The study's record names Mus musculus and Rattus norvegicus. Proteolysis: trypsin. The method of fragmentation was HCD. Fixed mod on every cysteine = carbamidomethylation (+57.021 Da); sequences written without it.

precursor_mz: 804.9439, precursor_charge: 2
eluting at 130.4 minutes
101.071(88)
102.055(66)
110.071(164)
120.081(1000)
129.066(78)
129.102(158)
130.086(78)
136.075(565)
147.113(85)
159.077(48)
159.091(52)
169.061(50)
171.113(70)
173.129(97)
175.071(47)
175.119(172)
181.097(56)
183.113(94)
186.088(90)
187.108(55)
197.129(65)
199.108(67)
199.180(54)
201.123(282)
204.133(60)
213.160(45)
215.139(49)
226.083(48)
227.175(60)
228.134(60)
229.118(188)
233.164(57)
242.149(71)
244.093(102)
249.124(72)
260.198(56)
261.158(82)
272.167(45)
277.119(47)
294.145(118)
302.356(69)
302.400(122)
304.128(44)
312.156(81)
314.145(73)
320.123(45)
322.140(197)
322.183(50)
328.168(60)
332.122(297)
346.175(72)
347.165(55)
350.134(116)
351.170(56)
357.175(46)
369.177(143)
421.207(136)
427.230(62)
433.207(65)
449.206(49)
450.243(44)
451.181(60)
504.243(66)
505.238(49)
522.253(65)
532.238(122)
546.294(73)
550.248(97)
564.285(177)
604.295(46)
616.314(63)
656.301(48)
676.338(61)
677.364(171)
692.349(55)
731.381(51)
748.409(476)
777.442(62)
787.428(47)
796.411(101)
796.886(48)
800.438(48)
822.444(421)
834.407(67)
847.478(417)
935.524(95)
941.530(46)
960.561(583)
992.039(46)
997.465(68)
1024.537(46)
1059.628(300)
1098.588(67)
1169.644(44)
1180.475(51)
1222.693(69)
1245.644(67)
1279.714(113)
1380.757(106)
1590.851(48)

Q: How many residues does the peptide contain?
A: Residue count: 14.

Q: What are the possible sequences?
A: {"EVTGYVLVALNQFR": 0.99}

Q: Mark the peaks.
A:
m/z 101.07: imm Q
m/z 102.06: a1
m/z 120.08: imm F
m/z 136.08: imm Y
m/z 159.08: int(TG)
m/z 171.11: int(VA)
m/z 175.12: y1
m/z 201.12: a2
m/z 213.16: int(VL)
m/z 228.13: int(LN)
m/z 229.12: b2
m/z 304.13: int(TGY-H2O)
m/z 312.16: b3-H2O
m/z 322.14: int(TGY)
m/z 322.18: y2
m/z 369.18: b4-H2O
m/z 421.21: int(VTGY)
m/z 427.23: int(ALNQ)
m/z 450.24: y3
m/z 522.25: a5
m/z 532.24: b5-H2O
m/z 550.25: b5
m/z 564.29: y4
m/z 677.36: y5
m/z 731.38: y6-NH3
m/z 748.41: y6
m/z 847.48: y7
m/z 960.56: y8
m/z 1059.63: y9
m/z 1222.69: y10
m/z 1279.71: y11
m/z 1380.76: y12

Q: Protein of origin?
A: Receptor tyrosine-protein kinase erbB-4 (Erbb4, Q61527, Mus musculus), residues 82 to 95 (other genes whose proteins hold it: 1).

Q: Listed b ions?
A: b2 and b5.